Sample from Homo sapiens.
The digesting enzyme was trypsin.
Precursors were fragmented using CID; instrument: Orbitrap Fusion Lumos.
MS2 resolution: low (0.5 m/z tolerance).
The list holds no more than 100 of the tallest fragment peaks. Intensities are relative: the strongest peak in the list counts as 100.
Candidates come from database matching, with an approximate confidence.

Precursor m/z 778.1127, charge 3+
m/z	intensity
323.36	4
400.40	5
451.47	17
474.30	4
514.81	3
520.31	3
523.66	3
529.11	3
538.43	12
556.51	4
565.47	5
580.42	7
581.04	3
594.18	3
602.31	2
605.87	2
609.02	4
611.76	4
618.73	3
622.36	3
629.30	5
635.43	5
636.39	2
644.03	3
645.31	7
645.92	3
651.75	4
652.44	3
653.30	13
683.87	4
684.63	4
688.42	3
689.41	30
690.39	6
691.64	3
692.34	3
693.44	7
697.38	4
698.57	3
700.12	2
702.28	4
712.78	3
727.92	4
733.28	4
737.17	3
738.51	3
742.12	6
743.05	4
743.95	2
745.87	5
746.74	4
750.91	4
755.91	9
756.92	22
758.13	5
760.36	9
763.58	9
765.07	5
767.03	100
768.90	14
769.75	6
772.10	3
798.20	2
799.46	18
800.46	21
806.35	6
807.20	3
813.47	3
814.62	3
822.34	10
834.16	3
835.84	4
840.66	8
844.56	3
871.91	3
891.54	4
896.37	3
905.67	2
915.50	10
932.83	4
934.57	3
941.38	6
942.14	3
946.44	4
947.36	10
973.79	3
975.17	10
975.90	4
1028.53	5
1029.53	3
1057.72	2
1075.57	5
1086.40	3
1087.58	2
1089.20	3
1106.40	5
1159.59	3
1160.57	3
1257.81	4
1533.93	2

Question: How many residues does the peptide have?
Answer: It has 16 residues.

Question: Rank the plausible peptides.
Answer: (tmtpro)-SQDAQLVLLNM(ox)PGPPK(tmtpro)
Reliability: 99%

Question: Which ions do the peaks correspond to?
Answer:
- 451.47: y1
- 520.31: b2
- 645.31: y3
- 689.41: b4-NH3
- 690.39: b4-NH3 M+1
- 702.28: y4
- 767.03: b11++
- 799.46: y5
- 946.44: y6
- 947.36: b6
- 1028.53: b7-H2O
- 1159.59: b8

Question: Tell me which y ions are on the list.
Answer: y1, y3, y4, y5 and y6.

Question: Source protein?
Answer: Solute carrier family 12 member 7 (SLC12A7, Q9Y666), residues 1031 to 1046.

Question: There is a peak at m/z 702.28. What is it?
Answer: The peak at m/z 702.28 belongs to y4, i.e. the last 4 residues (GPPK), charge 1+.